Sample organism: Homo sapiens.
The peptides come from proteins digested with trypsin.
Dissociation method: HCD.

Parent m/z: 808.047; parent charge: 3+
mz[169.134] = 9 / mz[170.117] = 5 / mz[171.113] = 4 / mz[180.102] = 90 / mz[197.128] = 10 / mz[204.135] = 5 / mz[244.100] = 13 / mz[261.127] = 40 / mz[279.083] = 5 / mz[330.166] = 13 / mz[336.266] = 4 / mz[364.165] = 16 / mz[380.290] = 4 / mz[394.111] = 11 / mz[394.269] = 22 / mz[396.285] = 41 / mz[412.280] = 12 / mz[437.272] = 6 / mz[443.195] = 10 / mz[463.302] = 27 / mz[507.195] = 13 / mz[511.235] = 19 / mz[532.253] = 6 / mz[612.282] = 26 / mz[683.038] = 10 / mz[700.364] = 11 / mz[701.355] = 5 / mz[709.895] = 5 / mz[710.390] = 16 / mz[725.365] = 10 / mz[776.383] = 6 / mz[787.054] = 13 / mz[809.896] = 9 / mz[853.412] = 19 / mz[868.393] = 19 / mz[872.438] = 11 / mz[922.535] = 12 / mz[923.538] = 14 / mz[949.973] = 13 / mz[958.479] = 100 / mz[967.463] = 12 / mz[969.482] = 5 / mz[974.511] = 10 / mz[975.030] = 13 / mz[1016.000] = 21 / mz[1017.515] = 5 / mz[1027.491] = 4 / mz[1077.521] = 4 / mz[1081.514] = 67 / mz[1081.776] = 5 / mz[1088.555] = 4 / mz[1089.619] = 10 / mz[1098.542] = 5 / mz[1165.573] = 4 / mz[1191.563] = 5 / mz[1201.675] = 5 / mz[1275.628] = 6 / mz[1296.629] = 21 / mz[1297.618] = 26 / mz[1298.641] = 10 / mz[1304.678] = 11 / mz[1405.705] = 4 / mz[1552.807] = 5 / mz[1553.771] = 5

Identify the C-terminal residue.
Lysine [K].

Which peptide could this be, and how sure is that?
{"LM[Oxidation]MDPLSGQNRGYAFITFC[Carbamidomethyl]GK": "90%"}

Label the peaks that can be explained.
197.128 = b2-CH4SO; 204.135 = y2; 261.127 = b2; 364.165 = y3; 394.111 = M[Oxidation]MD internal; 443.195 = b4-CH4SO; 507.195 = b4; 511.235 = y4; 612.282 = y5; 725.365 = y6; 809.896 = y14++; 853.412 = y15++; 872.438 = y7; 949.973 = y17-NH3++; 958.479 = y17++; 1016.000 = y18++; 1081.514 = y19++

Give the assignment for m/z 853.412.
The signal at m/z 853.412 is annotated y15++: the last 15 residues (SGQNRGYAFITFCGK), charge 2+.

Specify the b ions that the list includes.
b2 and b4.

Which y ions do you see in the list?
y2, y3, y4, y5, y6, y7, y14, y15, y17, y18 and y19.